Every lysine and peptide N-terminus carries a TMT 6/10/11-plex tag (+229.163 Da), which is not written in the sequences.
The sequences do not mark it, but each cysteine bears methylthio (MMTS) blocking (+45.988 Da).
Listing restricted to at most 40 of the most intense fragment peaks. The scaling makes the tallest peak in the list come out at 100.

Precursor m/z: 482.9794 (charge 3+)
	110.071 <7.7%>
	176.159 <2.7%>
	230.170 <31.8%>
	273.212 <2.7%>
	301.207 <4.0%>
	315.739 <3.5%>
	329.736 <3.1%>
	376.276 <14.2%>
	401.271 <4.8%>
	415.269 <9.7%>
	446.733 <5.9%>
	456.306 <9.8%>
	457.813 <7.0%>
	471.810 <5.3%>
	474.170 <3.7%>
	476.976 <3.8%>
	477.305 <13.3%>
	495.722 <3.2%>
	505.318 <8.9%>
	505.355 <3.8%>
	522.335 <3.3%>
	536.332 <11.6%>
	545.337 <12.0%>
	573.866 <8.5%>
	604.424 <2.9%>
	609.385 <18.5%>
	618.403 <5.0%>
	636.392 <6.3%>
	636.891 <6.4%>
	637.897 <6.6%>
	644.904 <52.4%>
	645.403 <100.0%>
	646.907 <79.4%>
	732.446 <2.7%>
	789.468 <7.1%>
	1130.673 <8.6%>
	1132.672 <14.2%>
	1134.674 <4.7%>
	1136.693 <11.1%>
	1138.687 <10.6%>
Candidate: AKGNLEK
Posterior probability: 0.99
Precursor mass error: -0.7 ppm; Intensity explained: 25%; Bond coverage: 6 of 6; Observed mass: 1445.916 Da; Order taken from the database: none
Fragment annotation: [(376.276, "y1"), (505.318, "y2"), (618.403, "y3"), (732.446, "y4"), (789.468, "y5"), (573.866, "y6^2+"), (301.207, "b1"), (329.736, "b2^2+"), (415.269, "b4^2+"), (471.810, "b5^2+"), (536.332, "b6^2+"), (273.212, "a1"), (476.976, "prec-H2O^3+"), (477.305, "prec-NH3^3+"), (230.170, "whole tag")]

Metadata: Sampled organism(s): Mus musculus. The sample: strain: C57BL/6J; material: quadriceps muscle; extract: TiO2 phosphopeptide enrichment (acetyl-lysine flow-through); sex: female; mixed groups: young, aged, aged + Corylin, pooled reference. Enzymatic digestion was performed using trypsin. Instrument | Orbitrap Fusion Lumos.